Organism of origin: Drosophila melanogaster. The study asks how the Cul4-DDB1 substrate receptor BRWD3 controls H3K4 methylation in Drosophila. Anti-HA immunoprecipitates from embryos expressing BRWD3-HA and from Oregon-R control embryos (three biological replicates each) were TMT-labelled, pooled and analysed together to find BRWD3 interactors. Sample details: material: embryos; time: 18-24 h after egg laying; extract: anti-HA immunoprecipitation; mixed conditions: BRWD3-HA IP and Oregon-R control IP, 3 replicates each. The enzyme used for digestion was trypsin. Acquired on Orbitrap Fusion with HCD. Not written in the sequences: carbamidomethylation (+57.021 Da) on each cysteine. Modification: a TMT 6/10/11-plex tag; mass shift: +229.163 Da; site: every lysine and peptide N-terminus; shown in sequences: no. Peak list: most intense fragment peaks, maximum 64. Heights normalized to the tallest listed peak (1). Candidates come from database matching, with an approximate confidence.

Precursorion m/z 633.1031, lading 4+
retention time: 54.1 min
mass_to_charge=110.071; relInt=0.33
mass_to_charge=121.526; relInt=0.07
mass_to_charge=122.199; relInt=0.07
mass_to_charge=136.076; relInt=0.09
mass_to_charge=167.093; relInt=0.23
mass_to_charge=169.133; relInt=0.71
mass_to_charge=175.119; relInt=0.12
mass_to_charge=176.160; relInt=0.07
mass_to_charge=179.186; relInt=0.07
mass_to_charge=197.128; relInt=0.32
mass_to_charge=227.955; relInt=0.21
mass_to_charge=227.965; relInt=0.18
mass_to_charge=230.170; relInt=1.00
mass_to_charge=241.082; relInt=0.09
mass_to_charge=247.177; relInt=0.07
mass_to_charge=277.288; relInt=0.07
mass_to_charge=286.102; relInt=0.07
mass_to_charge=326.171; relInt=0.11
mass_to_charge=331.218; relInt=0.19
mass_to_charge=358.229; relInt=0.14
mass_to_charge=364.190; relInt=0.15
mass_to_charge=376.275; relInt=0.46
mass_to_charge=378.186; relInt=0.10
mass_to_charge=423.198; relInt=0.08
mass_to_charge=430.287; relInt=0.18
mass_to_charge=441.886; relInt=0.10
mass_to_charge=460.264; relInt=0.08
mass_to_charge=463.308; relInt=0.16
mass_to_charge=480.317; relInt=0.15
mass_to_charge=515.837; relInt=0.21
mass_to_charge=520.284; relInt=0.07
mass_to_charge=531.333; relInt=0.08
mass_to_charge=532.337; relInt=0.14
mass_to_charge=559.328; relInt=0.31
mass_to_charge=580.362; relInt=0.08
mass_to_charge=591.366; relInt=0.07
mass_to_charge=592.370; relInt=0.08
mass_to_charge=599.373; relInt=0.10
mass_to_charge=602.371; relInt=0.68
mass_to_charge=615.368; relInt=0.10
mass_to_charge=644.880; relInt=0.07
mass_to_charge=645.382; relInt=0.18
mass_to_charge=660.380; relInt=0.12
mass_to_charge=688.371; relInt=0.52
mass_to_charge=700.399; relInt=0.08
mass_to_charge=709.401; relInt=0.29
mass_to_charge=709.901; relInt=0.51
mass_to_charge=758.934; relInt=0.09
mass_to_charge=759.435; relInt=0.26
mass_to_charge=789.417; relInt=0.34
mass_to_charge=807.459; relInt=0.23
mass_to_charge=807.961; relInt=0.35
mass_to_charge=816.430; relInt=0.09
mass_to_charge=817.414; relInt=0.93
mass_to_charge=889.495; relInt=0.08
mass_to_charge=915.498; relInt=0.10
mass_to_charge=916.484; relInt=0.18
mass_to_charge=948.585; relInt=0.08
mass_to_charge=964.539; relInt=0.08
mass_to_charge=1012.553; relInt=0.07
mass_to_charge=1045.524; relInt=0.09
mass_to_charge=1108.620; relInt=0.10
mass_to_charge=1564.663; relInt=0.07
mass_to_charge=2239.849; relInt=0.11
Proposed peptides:
1. TVEEEVPVEEEAKPEK (very strong, 99%)
Mods: only the fixed ones
Elemental formula: C103[13C]12H188N21[15N]3O38
Monoisotopic mass: 2528.3830 Da
Mass error: +0.1 ppm
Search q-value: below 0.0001
Observed mass: 2528.383 Da
Residues the ladder does not order: P14-E15
Fragment assignments:
mass_to_charge=110.071; relInt=0.33; ann=unknown
mass_to_charge=121.526; relInt=0.07; ann=unknown
mass_to_charge=122.199; relInt=0.07; ann=unknown
mass_to_charge=136.076; relInt=0.09; ann=unknown
mass_to_charge=167.093; relInt=0.23; ann=unknown
mass_to_charge=169.133; relInt=0.71; ann=unknown
mass_to_charge=175.119; relInt=0.12; ann=unknown
mass_to_charge=176.160; relInt=0.07; ann=unknown
mass_to_charge=179.186; relInt=0.07; ann=unknown
mass_to_charge=197.128; relInt=0.32; ann=unknown
mass_to_charge=227.955; relInt=0.21; ann=unknown
mass_to_charge=227.965; relInt=0.18; ann=unknown
mass_to_charge=230.170; relInt=1.00; ann=tag ion
mass_to_charge=241.082; relInt=0.09; ann=unknown
mass_to_charge=247.177; relInt=0.07; ann=unknown
mass_to_charge=277.288; relInt=0.07; ann=unknown
mass_to_charge=286.102; relInt=0.07; ann=unknown
mass_to_charge=326.171; relInt=0.11; ann=internal EVP
mass_to_charge=331.218; relInt=0.19; ann=b1
mass_to_charge=358.229; relInt=0.14; ann=unknown
mass_to_charge=364.190; relInt=0.15; ann=unknown
mass_to_charge=376.275; relInt=0.46; ann=y1
mass_to_charge=378.186; relInt=0.10; ann=unknown
mass_to_charge=423.198; relInt=0.08; ann=unknown
mass_to_charge=430.287; relInt=0.18; ann=b2
mass_to_charge=441.886; relInt=0.10; ann=unknown
mass_to_charge=460.264; relInt=0.08; ann=unknown
mass_to_charge=463.308; relInt=0.16; ann=unknown
mass_to_charge=480.317; relInt=0.15; ann=y4 2+
mass_to_charge=515.837; relInt=0.21; ann=y5 2+
mass_to_charge=520.284; relInt=0.07; ann=unknown
mass_to_charge=531.333; relInt=0.08; ann=a3
mass_to_charge=532.337; relInt=0.14; ann=unknown
mass_to_charge=559.328; relInt=0.31; ann=b3
mass_to_charge=580.362; relInt=0.08; ann=y6 2+
mass_to_charge=591.366; relInt=0.07; ann=unknown
mass_to_charge=592.370; relInt=0.08; ann=unknown
mass_to_charge=599.373; relInt=0.10; ann=unknown
mass_to_charge=602.371; relInt=0.68; ann=y3
mass_to_charge=615.368; relInt=0.10; ann=unknown
mass_to_charge=644.880; relInt=0.07; ann=y7 2+
mass_to_charge=645.382; relInt=0.18; ann=unknown
mass_to_charge=660.380; relInt=0.12; ann=a4
mass_to_charge=688.371; relInt=0.52; ann=b4
mass_to_charge=700.399; relInt=0.08; ann=y8-H2O 2+
mass_to_charge=709.401; relInt=0.29; ann=y8 2+
mass_to_charge=709.901; relInt=0.51; ann=unknown
mass_to_charge=758.934; relInt=0.09; ann=y9 2+
mass_to_charge=759.435; relInt=0.26; ann=unknown
mass_to_charge=789.417; relInt=0.34; ann=a5
mass_to_charge=807.459; relInt=0.23; ann=y10 2+
mass_to_charge=807.961; relInt=0.35; ann=y10 2+ 13C
mass_to_charge=816.430; relInt=0.09; ann=unknown
mass_to_charge=817.414; relInt=0.93; ann=b5
mass_to_charge=889.495; relInt=0.08; ann=unknown
mass_to_charge=915.498; relInt=0.10; ann=unknown
mass_to_charge=916.484; relInt=0.18; ann=b6
mass_to_charge=948.585; relInt=0.08; ann=unknown
mass_to_charge=964.539; relInt=0.08; ann=unknown
mass_to_charge=1012.553; relInt=0.07; ann=unknown
mass_to_charge=1045.524; relInt=0.09; ann=unknown
mass_to_charge=1108.620; relInt=0.10; ann=unknown
mass_to_charge=1564.663; relInt=0.07; ann=unknown
mass_to_charge=2239.849; relInt=0.11; ann=unknown